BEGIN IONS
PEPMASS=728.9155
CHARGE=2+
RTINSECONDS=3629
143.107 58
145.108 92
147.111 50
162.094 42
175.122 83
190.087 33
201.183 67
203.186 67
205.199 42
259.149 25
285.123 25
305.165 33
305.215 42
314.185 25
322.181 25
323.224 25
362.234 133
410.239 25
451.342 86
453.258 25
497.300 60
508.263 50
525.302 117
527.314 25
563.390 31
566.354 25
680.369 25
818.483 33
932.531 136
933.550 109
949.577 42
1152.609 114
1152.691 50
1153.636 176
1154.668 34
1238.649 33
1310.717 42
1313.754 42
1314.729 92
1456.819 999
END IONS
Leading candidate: [iTRAQ8plex]-GYPTLLWFR - almost certain
PTMs: an iTRAQ 8-plex tag on the N-terminus | Molecular formula: C65[13C]7H105N16[15N]O15 | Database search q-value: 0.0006 | Organism: Homo sapiens | Residues the ladder does not order: P3-L6
Assignments:
y1: 175.122
y2: 322.181
y3: 508.263
y7: 932.531
b1: 362.234
b2: 525.302
b6: 949.577
y2-NH3: 305.165
b5-H2O: 818.483
a2: 497.300
precursor: 1456.819
tag ion: 305.215

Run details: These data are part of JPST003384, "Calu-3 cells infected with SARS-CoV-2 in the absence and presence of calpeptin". organism=Homo sapiens. The sample: strain: Calu-3; material: cells. The proteins had been digested by trypsin. Which instrument? TripleTOF 5600.